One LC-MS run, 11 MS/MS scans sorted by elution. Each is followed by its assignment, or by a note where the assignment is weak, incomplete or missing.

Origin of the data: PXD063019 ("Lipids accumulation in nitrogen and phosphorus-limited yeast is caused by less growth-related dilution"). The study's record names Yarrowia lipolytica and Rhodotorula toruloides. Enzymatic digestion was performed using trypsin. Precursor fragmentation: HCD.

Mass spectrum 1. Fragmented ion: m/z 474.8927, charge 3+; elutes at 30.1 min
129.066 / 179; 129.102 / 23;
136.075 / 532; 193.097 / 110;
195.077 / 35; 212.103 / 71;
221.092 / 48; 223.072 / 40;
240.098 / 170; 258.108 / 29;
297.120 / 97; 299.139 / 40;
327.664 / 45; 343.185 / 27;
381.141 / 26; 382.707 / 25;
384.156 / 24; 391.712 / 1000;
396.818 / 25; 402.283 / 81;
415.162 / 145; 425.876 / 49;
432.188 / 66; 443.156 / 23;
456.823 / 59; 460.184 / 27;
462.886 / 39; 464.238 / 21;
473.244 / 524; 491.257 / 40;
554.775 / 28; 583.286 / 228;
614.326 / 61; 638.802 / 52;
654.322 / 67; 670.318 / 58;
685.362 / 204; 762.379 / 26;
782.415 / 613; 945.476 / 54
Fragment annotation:
129.10  y1-18
136.08  immonium Y
193.10  int GY-28
221.09  int GY
240.10  b2-18
258.11  b2
297.12  b3-18
343.19  y6^2
381.14  int PAD[-18.0106]D
382.71  y7-18^2
384.16  int GYY
391.71  y7^2
402.28  y3
460.18  b4-18
464.24  y8-18^2
473.24  y8^2
554.78  y9^2
583.29  y10^2
614.33  y5
638.80  y11-17^2
685.36  y6
782.42  y7
945.48  y8
Match: EQGYYPAD[-18.0106]DVRK (confidence 0.45) or EQGYYPADD[-18.0106]VRK (confidence 0.45)
These differ only in where the modification sits.

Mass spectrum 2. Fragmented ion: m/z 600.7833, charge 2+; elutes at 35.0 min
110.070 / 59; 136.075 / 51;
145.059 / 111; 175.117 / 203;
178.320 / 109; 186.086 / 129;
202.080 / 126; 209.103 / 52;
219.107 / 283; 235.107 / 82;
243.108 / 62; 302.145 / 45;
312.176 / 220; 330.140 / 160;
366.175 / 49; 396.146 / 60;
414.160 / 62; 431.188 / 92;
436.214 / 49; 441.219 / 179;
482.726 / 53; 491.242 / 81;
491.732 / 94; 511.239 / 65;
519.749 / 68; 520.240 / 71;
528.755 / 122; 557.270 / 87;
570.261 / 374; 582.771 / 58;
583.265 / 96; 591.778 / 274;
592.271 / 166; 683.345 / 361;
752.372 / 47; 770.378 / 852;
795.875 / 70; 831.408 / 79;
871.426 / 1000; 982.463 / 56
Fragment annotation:
110.07  immonium H
145.06  b2
175.12  y1
186.09  int GQ
202.08  b3
243.11  int GGQ
302.15  a4
312.18  y2
330.14  b4
414.16  b5-17
431.19  b5
436.21  y7^2
441.22  y3
491.24  y8-18^2
491.73  y8-17^2
519.75  y9-18^2
520.24  y9-17^2
528.76  y9^2
557.27  y10^2
570.26  y4
591.78  prec-18^2
592.27  prec-17^2
683.35  y5
752.37  y6-18
770.38  y6
871.43  y7
982.46  y8-17
Match: SGGQTSIEEHR (confidence 0.99)

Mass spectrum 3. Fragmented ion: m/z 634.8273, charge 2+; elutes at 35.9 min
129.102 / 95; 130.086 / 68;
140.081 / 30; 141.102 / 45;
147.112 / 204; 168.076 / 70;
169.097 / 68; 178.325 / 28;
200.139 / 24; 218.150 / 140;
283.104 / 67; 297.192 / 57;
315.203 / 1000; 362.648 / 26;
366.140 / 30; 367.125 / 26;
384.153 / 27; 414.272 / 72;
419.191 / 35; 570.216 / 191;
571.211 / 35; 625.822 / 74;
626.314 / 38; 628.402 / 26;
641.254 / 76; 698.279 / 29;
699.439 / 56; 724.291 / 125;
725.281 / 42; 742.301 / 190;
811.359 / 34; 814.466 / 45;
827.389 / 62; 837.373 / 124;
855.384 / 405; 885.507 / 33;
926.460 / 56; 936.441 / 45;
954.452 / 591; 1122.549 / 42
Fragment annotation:
129.10  y1-18
130.09  y1-17
141.10  int PA-28
147.11  y1
168.08  b2-18
169.10  int PA
200.14  y2-18
218.15  y2
283.10  b3
297.19  y3-18
315.20  y3
366.14  b4-18
367.13  b4-17
384.15  b4
414.27  y4
570.22  b6
625.82  prec-18^2
626.31  prec-17^2
628.40  y6
641.25  b7
699.44  y7
724.29  b8-18
725.28  b8-17
742.30  b8
814.47  y8
827.39  a9
837.37  b9-18
855.38  b9
885.51  y9
926.46  a10
936.44  b10-18
954.45  b10
1122.55  b12
Match: QGD[-18.0106]TADATLVPAK (confidence 0.60) or QGDT[-18.0106]ADATLVPAK (confidence 0.30)
These differ only in where the modification sits.

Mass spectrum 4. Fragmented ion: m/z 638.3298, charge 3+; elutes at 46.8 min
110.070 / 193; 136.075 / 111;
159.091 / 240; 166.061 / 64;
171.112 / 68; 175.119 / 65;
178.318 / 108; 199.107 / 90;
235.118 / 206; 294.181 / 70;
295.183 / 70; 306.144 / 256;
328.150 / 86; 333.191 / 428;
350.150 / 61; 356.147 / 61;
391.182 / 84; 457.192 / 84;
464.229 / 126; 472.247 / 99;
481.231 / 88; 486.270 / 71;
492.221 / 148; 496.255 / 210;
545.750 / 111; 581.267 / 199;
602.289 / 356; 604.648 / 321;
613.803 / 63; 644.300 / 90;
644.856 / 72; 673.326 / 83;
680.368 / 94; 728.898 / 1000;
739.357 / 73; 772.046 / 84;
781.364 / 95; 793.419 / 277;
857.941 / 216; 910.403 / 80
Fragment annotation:
136.08  immonium Y
171.11  a2
175.12  y1
199.11  b2
328.15  b3
356.15  int PEE
457.19  b4
604.65  y16^3
644.86  y11^2
680.37  y12^2
728.90  y13^2
793.42  y14^2
857.94  y15^2
Match: TPEEPASTLPVYAQ[+0.9840]RPR (confidence 0.75)

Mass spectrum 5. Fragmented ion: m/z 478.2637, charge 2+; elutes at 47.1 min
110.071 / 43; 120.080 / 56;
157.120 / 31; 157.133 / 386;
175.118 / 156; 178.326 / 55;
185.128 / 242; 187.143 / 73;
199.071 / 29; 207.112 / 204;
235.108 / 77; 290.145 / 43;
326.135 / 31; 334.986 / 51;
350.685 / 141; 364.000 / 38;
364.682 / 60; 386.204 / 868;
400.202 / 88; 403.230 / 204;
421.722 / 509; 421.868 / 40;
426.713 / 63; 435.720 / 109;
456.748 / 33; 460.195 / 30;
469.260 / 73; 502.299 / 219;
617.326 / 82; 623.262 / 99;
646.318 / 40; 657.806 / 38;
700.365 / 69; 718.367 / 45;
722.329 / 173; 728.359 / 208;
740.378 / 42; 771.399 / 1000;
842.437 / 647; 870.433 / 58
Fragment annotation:
157.13  a2
175.12  y1
185.13  b2
199.07  int T[-18.0106]D
290.15  y2
350.69  y6^2
386.20  y7^2
403.23  y3
421.72  y8^2
469.26  prec-18^2
502.30  y4
617.33  y5
700.37  y6
771.40  y7
842.44  y8
Match: LAAT[-18.0106]DVLDR (confidence 0.85)

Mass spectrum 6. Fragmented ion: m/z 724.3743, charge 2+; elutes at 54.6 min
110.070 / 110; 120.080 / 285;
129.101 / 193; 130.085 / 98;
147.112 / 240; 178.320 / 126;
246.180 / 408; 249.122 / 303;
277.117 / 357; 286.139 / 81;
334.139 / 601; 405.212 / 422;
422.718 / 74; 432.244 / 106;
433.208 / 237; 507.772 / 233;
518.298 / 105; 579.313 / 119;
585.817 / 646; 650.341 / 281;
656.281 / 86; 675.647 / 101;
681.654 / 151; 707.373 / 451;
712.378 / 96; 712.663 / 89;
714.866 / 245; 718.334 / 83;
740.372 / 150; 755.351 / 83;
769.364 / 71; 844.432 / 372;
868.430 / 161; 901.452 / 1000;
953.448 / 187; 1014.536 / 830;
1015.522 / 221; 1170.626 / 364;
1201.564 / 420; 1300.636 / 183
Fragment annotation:
110.07  immonium H
120.08  immonium F
129.10  y1-18
130.09  y1-17
147.11  y1
246.18  y2
249.12  a2
277.12  b2
286.14  int EGV
334.14  b3
405.21  a4
422.72  y8^2
432.24  y4
433.21  b4
507.77  y10^2
579.31  y5
585.82  y12^2
707.37  y7
712.38  a7
714.87  prec-18^2
740.37  b7
844.43  y8
868.43  b9
901.45  y9
1014.54  y10
1170.63  y12
1201.56  b12
1300.64  b13
Match: FEGVLGHGAFGEVK as its M+1 isotope (confidence 0.99)

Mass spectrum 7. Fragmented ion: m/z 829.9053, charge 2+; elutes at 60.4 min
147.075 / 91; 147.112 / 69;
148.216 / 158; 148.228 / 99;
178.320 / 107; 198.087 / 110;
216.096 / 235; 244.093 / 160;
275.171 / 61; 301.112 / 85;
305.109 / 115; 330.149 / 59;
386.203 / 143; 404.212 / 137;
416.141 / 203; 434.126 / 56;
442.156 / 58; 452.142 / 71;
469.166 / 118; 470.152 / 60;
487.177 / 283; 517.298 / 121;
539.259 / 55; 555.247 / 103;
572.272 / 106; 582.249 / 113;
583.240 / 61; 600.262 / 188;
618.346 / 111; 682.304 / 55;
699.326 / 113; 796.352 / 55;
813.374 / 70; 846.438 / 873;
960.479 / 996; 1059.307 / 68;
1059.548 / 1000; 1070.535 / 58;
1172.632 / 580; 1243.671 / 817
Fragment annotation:
147.11  y1
216.10  int N[+0.9840]Q-28
244.09  int N[+0.9840]Q
275.17  y2
301.11  int GN[+0.9840]Q
330.15  int PMT
386.20  y3-18
404.21  y3
416.14  b4
469.17  b5-18
470.15  b5-17
487.18  b5
517.30  y4
572.27  int PMTIE
582.25  b6-18
583.24  b6-17
600.26  b6
618.35  y5
682.30  b7-17
699.33  b7
796.35  b8-17
813.37  b8
846.44  y7
960.48  y8
1059.55  y9
1172.63  y10
1243.67  y11
Match: DGN[+0.9840]QALVNPMTIEQK (confidence 0.90) or DGNQ[+0.9840]ALVNPMTIEQK (confidence 0.05)
These differ only in where the modification sits.

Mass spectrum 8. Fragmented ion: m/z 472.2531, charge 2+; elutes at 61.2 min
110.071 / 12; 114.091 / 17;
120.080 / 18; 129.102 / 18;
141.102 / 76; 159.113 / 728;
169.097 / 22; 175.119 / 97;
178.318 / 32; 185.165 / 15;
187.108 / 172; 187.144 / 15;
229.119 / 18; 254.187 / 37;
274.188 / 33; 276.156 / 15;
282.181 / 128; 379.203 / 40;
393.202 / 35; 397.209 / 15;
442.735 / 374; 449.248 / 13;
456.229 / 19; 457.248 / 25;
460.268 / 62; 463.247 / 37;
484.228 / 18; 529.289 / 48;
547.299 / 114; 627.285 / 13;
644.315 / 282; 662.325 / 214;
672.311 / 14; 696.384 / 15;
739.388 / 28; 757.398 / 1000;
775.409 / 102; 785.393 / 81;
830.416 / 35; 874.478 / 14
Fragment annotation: none
Match: no peptide assigned

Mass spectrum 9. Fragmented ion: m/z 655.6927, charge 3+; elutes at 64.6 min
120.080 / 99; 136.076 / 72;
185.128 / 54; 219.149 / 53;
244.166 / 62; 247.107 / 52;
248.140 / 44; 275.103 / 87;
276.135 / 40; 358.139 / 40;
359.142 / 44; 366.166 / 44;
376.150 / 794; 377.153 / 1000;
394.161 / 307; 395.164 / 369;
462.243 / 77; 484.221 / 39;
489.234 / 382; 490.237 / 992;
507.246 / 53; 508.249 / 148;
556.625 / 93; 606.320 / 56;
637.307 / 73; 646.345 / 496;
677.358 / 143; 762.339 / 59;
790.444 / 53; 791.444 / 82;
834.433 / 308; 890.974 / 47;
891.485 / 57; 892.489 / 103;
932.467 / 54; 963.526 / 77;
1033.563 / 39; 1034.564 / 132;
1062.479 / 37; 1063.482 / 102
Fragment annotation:
185.13  b2
556.63  y16^3
677.36  y13-17^2
834.43  y16^2
890.97  y17^2
Match: LALPEAEQHALLLGTSSSK (confidence 0.40)

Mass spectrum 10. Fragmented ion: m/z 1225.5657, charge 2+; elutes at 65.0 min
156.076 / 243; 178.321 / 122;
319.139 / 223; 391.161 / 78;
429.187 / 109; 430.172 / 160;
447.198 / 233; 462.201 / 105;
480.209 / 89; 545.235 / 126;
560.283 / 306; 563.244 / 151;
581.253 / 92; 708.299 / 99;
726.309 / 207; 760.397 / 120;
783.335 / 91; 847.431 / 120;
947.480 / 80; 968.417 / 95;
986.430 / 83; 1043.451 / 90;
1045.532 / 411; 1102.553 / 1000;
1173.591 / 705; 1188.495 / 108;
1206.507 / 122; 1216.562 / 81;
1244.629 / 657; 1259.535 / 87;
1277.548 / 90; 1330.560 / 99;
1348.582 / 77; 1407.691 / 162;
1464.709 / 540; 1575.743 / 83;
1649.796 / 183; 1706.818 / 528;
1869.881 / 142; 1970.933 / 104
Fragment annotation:
156.08  y1
319.14  y2
391.16  b4-18
429.19  y3-18
430.17  y3-17
447.20  y3
462.20  b5-18
480.21  b5
560.28  y4
563.24  b6-18
581.25  b6
726.31  b7-18
760.40  y6
783.34  b8-18
847.43  y7
968.42  b10-18
986.43  b10
1043.45  b11
1045.53  y9
1102.55  y10
1173.59  y11
1188.50  b12-18
1206.51  b12
1216.56  prec-18^2
1244.63  y12
1259.54  b13-18
1277.55  b13
1330.56  b14-18
1348.58  b14
1407.69  y13
1464.71  y14
1575.74  y15-17
1649.80  y16
1706.82  y17
1869.88  y18
1970.93  y19
Match: SSSFATYGGQGYAAGPTSSIIQYH (confidence 0.99)

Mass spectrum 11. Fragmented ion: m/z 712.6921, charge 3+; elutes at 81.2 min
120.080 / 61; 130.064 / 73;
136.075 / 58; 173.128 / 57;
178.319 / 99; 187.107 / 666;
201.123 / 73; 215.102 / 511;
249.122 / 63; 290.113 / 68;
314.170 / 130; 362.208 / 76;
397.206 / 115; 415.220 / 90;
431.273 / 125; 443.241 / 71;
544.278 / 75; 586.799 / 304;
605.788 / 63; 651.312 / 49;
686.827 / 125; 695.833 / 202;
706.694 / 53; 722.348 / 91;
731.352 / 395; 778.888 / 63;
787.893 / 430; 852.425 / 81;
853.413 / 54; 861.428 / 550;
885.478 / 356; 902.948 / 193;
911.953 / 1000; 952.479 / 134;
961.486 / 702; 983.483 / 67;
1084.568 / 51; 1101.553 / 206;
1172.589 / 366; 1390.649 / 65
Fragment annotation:
120.08  immonium F
173.13  int VT-28
187.11  a2
201.12  int VT
215.10  b2
249.12  int TF
290.11  int AW[+31.9898]
314.17  b3
362.21  int TFL
397.21  b4-18
415.22  b4
431.27  y3
443.24  y7^2
544.28  b5-18
586.80  y10^2
686.83  y11-18^2
695.83  y11^2
706.69  prec-18^3
722.35  y12-18^2
731.35  y12^2
778.89  y13-18^2
787.89  y13^2
852.43  y14-18^2
861.43  y14^2
885.48  y7
902.95  y15-18^2
911.95  y15^2
952.48  y16-18^2
961.49  y16^2
1101.55  y9
1172.59  y10
1390.65  y11
Match: DVVTFLAW[+31.9898]ASEPELDQRK (confidence 0.90)